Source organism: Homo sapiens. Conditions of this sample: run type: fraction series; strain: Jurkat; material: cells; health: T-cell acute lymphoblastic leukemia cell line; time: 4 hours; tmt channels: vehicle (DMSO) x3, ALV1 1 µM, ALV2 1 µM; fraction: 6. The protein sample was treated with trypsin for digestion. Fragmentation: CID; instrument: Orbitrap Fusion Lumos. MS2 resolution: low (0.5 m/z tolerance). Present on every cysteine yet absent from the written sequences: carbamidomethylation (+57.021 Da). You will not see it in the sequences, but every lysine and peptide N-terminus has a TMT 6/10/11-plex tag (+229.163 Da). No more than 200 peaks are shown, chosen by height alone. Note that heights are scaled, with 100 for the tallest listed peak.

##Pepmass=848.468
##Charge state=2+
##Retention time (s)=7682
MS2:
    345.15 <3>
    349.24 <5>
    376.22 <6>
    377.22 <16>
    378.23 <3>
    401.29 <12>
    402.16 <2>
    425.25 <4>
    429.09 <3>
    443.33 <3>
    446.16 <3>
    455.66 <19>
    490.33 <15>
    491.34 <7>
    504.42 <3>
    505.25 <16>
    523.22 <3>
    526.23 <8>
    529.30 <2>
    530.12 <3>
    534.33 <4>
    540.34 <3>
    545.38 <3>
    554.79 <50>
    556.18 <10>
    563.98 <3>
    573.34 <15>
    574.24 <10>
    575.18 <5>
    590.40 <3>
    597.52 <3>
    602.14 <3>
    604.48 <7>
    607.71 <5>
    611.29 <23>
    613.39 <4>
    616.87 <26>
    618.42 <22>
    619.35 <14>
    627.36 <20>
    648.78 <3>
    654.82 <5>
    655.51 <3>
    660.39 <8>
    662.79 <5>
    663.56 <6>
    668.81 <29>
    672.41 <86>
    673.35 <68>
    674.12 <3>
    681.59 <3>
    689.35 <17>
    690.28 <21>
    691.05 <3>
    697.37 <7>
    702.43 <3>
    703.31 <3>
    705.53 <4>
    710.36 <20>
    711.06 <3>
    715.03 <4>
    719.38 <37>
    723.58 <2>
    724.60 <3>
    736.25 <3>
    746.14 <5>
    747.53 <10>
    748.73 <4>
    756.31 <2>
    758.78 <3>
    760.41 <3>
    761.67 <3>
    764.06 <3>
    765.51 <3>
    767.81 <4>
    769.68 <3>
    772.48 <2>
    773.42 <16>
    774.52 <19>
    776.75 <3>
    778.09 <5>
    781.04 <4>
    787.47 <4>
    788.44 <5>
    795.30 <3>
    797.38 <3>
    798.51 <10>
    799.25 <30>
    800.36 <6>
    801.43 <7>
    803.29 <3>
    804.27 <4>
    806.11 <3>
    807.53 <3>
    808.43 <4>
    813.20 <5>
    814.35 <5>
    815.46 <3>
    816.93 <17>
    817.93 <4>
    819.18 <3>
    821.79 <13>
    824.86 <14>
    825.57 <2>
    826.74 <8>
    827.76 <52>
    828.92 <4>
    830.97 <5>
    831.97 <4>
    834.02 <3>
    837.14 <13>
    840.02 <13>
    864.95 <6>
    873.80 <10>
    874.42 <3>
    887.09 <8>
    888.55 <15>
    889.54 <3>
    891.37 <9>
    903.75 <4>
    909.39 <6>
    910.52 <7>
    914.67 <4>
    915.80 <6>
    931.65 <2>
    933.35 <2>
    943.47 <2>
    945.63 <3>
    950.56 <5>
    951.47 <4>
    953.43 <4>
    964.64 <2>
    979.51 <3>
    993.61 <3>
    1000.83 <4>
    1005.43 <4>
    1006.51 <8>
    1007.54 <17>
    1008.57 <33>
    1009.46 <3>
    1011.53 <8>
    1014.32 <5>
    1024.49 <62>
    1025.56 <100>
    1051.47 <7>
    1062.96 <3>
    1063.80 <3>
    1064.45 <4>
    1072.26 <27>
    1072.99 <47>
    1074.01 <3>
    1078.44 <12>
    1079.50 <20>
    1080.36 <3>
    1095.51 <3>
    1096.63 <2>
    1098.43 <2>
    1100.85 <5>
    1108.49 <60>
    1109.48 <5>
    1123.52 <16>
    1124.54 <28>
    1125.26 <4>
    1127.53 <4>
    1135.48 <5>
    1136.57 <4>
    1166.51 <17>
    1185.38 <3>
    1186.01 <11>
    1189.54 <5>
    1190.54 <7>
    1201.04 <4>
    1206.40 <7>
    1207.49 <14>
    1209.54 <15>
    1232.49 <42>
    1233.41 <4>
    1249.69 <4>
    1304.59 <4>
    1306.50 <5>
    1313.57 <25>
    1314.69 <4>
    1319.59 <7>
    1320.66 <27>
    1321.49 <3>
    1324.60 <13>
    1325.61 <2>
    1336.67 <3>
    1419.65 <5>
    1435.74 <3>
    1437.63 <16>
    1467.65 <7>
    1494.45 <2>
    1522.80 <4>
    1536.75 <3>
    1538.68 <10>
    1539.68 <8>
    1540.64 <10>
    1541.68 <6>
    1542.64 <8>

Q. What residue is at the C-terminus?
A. R (arginine).

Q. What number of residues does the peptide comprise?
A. Its length is 13 residues.

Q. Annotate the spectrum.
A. 349.24 -> a1; 377.22 -> b1; 378.23 -> b1 isotope; 490.33 -> b2; 573.34 -> y5; 590.40 -> a3; 618.42 -> b3; 672.41 -> y6; 689.35 -> b4; 787.47 -> y7; 891.37 -> b6-H2O; 950.56 -> y8; 1006.51 -> b7-H2O; 1007.54 -> y9; 1024.49 -> b7; 1078.44 -> y10; 1123.52 -> b8

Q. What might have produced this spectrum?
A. FLQAGYDVPTISR
Conf.: very strong, 99%
Close rivals: -

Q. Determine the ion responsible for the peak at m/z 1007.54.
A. The peak at m/z 1007.54 is y9: the last 9 residues (GYDVPTISR), charge 1+.

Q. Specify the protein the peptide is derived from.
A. Caskin-2 (CASKIN2, Q8WXE0), residues 510 to 522.

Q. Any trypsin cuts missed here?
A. No missed cleavages.